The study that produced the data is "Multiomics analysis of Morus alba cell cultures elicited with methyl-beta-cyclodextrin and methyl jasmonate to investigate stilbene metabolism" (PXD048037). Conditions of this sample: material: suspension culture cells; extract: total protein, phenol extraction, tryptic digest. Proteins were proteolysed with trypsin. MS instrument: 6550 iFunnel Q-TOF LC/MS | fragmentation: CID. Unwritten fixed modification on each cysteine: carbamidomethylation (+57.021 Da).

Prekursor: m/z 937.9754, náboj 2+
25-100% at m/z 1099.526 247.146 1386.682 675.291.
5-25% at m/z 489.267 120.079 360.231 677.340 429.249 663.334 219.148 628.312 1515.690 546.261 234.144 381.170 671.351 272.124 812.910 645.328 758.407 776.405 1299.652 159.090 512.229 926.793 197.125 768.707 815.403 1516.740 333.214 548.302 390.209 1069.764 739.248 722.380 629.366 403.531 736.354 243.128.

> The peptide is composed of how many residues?
Its length is 16 residues.

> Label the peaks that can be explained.
imm. F = 120.079 | a2 = 219.148 | y2 = 234.144 | b2 = 247.146 | b3 = 360.231 | b4 = 489.267 | y4 = 512.229 | b6-H2O = 645.328 | b6 = 663.334 | y5 = 675.291 | b7-H2O = 758.407 | b7 = 776.405 | y9 = 1099.526 | y11 = 1299.652 | y12 = 1386.682

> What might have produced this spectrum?
VFLESSLPVVEYYDSK (prob. 0.99)

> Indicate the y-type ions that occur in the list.
y2, y4, y5, y9, y11 and y12.

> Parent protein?
UMP-CMP kinase (L484_023892, W9RFW9, Morus notabilis), residues 162 to 177; the same sequence is also encoded elsewhere (other genes: 1).

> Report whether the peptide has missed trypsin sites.
None were missed.